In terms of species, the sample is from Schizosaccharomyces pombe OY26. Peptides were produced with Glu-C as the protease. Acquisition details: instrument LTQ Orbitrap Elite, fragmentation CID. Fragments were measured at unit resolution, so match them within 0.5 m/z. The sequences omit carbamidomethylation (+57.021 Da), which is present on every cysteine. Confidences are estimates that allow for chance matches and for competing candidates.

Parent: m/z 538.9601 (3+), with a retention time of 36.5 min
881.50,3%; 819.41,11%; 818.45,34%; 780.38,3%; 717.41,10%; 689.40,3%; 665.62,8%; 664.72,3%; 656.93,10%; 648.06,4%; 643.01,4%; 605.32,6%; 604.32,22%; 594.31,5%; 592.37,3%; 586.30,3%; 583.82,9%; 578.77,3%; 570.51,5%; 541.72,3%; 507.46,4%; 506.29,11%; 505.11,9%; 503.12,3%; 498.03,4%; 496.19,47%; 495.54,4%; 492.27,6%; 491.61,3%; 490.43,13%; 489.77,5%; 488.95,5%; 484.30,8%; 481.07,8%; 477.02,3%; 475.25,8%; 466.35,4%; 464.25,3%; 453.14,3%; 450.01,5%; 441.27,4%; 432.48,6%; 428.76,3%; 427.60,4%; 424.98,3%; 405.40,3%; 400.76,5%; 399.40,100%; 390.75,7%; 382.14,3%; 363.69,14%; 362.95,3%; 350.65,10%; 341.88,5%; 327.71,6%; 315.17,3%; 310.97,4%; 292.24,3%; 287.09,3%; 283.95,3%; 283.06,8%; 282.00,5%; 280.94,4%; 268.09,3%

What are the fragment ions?
y5 604.32 | y6 +L 717.41 | y7 +T 818.45 | b7(2+) 399.40 | b9(2+) +TL 506.29 | b11-17(2+) or b11-18(2+) 583.82 | y5+i 605.32 | y7+i 819.41

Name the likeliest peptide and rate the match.
LRRGQADTLATQRE
ID confidence: 0.99

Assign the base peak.
At m/z 399.40: b7(2+), corresponding to the first 7 residues (LRRGQAD), charge 2+.

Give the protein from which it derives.
Eukaryotic translation initiation factor 3 subunit A (tif32, O74760), residues 569 to 582.

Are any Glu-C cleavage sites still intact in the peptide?
None were missed.

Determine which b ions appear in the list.
b7 and b9.